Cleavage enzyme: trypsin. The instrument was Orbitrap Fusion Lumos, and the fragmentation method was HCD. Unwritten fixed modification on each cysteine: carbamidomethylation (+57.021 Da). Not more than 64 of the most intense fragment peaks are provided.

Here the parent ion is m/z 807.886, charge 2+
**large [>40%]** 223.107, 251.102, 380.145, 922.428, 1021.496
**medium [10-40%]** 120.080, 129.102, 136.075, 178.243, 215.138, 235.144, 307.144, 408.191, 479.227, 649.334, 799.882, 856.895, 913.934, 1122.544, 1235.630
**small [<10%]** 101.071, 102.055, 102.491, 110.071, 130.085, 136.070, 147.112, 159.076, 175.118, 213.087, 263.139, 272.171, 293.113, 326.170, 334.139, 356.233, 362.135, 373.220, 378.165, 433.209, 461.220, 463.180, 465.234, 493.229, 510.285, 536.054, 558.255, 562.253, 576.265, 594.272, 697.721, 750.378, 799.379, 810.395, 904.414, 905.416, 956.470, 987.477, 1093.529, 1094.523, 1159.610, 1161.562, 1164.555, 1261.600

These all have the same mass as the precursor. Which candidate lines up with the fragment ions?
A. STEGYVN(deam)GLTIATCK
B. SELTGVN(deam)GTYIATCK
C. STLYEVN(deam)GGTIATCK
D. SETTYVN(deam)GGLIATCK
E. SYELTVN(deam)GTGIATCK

Candidate E: SYELTVN(deam)GTGIATCK.

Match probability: 0.95
Fragment ions: [(922.428, "y9"), (223.107, "a2"), (251.102, "b2"), (380.145, "b3"), (1021.496, "y10"), (1122.544, "y11"), (136.075, "imm(Y)"), (479.227, "y4"), (408.191, "y3"), (129.102, "y1-H2O"), (649.334, "y6"), (799.882, "precursor-NH3^2 M+1"), (307.144, "y2"), (1235.630, "y12"), (215.138, "internal LT"), (576.265, "b5-H2O"), (293.113, "internal YE"), (750.378, "y7"), (799.379, "precursor-NH3^2"), (362.135, "b3-H2O"), (493.229, "b4"), (594.272, "b5"), (904.414, "y9-H2O"), (102.055, "imm(E)"), (147.112, "y1"), (461.220, "y4-H2O"), (465.234, "a4"), (159.076, "internal GT"), (130.085, "y1-NH3")]